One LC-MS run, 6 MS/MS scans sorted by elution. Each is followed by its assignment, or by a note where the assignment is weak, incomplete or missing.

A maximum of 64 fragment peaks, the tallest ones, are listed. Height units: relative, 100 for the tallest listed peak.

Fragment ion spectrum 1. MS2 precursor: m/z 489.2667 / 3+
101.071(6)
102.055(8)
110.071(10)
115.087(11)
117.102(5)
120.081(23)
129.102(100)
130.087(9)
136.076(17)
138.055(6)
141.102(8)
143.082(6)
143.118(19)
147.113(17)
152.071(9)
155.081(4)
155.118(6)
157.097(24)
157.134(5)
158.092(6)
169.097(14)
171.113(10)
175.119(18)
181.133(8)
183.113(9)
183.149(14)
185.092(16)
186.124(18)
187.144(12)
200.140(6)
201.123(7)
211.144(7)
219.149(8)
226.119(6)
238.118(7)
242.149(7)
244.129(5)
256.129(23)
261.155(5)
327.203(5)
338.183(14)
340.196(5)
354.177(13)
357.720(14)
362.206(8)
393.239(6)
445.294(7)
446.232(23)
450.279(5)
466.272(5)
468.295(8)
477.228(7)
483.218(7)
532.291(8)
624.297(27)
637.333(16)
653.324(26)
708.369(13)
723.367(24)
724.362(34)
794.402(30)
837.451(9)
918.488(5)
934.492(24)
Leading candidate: unidentified

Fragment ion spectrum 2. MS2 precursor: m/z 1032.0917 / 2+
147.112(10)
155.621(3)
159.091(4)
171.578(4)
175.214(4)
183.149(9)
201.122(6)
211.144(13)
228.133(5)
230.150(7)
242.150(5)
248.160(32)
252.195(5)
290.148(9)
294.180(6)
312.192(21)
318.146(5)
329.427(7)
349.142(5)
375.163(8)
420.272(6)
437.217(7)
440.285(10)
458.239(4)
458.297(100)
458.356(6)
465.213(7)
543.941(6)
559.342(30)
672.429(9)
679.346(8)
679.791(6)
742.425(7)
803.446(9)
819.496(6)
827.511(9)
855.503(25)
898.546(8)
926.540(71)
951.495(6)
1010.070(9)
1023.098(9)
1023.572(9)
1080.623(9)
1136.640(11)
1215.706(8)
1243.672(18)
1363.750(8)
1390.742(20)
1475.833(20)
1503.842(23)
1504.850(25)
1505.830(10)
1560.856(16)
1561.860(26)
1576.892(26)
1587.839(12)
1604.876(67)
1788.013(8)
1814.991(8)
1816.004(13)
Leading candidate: RGITVNTIAPGYFITPLTK with an M+1 precursor [very high, 99%]
Theoretical neutral mass: 2061.1623 Da
Annotation: 458.297 [y4+]; 926.540 [b9+]; 1604.876 [b15+]; 248.160 [y2+]; 559.342 [y5+]; 1576.892 [a15+]; 1504.850 [b14+ M+1]; 855.503 [b8+]; 1503.842 [b14+]; 312.192 [int. ITP]; 1390.742 [b13+]; 1475.833 [a14+]; 1243.672 [b12+]; 1816.004 [b17+ M+1]; 211.144 [int. PL]; 1587.839 [b15-NH3+]; 1136.640 [y10+]; 147.112 [y1+]; 440.285 [y4-H2O+]; 1080.623 [b11+]; 183.149 [int. PL-CO]; 827.511 [a8+]; 672.429 [y6+]; 898.546 [a9+]; 1814.991 [b17+]; 679.346 [int. PGYFIT]; 230.150 [y2-H2O+]; 465.213 [int. PGYF]; 742.425 [b7+]; 201.122 [int. TV]; 294.180 [int. ITP-H2O]; 819.496 [y7+]; 318.146 [int. PGY]

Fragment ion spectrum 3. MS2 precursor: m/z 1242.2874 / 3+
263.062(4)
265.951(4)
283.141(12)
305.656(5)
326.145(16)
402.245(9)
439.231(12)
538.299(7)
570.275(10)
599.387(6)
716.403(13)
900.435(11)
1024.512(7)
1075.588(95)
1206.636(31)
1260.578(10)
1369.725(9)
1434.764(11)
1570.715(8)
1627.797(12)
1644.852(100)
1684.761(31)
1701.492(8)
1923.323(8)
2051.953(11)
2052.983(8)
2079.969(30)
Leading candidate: YFNPIGAHPSGEIGEDPQGIPNNLMPYVSQVAVGR with an M+1 precursor [low, 60%]
Annotation: 1644.852 [y15+]; 1075.588 [y10+]; 1684.761 [b16+]; 1206.636 [y11+]; 2079.969 [b20+]; 326.145 [int. PNN]; 716.403 [y7+]; 439.231 [int. IPNN]; 283.141 [a2+]; 900.435 [b8+]; 402.245 [y4+]; 538.299 [y10++]

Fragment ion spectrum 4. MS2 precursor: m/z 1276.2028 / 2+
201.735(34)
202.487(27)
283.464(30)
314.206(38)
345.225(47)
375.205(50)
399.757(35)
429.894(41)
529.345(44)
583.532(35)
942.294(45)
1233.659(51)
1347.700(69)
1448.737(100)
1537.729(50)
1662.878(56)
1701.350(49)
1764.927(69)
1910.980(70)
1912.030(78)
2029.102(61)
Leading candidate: LVTVNLFTTITNANFDKEAIVAR with an M+1 precursor [high, 90%]
Theoretical neutral mass: 2549.3853 Da
Annotation: 1448.737 [y13+]; 1910.980 [y17+]; 1764.927 [b16+]; 1347.700 [y12+]; 1662.878 [y15+]; 1233.659 [y11+]; 375.205 [int. NLF]; 345.225 [y3+]; 529.345 [y5+]; 314.206 [b3+]

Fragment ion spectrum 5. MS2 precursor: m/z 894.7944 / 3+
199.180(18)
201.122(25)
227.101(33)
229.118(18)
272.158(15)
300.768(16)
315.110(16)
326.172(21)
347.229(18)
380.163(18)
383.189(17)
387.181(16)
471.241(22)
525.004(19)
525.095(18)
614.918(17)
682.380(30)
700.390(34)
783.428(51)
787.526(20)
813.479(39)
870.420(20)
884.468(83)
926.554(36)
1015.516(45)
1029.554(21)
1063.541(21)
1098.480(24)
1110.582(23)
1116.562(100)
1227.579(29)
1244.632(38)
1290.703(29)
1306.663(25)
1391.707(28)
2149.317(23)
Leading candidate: TKIEDLLIGSGYFQTMTTSFTSLK with an M+1 precursor [high, 90%]
Theoretical neutral mass: 2680.3670 Da
Annotation: 1116.562 [y10+]; 884.468 [y8+]; 783.428 [y7+]; 1015.516 [y9+]; 813.479 [b7+]; 1244.632 [y11+]; 926.554 [b8+]; 700.390 [b6+]; 682.380 [y6+]; 1290.703 [b12+]; 1227.579 [y11-NH3+]; 1391.707 [y12+]; 201.122 [int. SL]; 347.229 [y3+]; 229.118 [int. DL]

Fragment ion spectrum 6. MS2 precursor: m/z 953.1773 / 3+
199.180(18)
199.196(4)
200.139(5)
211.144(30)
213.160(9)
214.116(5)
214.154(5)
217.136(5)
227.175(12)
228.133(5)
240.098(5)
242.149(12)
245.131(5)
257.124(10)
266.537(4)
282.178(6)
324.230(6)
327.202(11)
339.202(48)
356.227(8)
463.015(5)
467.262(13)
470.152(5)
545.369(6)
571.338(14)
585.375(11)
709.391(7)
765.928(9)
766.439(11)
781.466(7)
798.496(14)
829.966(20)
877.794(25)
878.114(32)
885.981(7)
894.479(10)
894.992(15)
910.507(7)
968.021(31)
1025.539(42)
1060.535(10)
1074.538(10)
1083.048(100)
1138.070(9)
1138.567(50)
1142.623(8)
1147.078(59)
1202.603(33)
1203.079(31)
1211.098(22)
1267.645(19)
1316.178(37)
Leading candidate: ILPLQQN[+0.9840]DFEQLFETLEGRPVTIR [very high, 98%]
Theoretical neutral mass: 2856.5022 Da
Error: +2.8 ppm
Annotation: 1083.048 [y18++]; 1147.078 [y19++]; 1138.567 [y19-NH3++]; 339.202 [int. PLQ]; 1025.539 [y17++]; 1316.178 [y22++]; 1202.603 [y20-NH3++]; 968.021 [y16++]; 211.144 [int. LP]; 1211.098 [y20++]; 829.966 [y14++]; 1267.645 [y21++]; 199.180 [a2+]; 798.496 [y7+]; 571.338 [y10++]; 467.262 [int. PLQQ]; 227.175 [b2+]; 242.149 [int. LQ]; 585.375 [y5+]; 257.124 [int. QQ]; 894.479 [y15++]; 1074.538 [y18-NH3++]; 1138.070 [y19-H2O++]; 765.928 [y13++]; 709.391 [y12++]; 885.981 [y15-NH3++]; 781.466 [y7-NH3+]; 910.507 [y8-NH3+]; 324.230 [b3+]; 214.154 [int. LQ-CO]

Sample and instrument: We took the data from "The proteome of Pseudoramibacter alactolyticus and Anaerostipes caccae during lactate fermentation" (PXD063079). Organisms in this study: Anaerostipes caccae and Pseudoramibacter alactolyticus. Proteomics of the chain-elongating bacteria Pseudoramibacter alactolyticus and Anaerostipes caccae grown on lactate with added acetate. For P. alactolyticus, the effect of leaving out acetate on the soluble proteome was also tested by comparing cultures grown on lactate with and without acetate. Experimental condition: material: cells; time: mid-exponential phase. Digestion of the proteins employed trypsin. Run on Q Exactive, fragmented with HCD.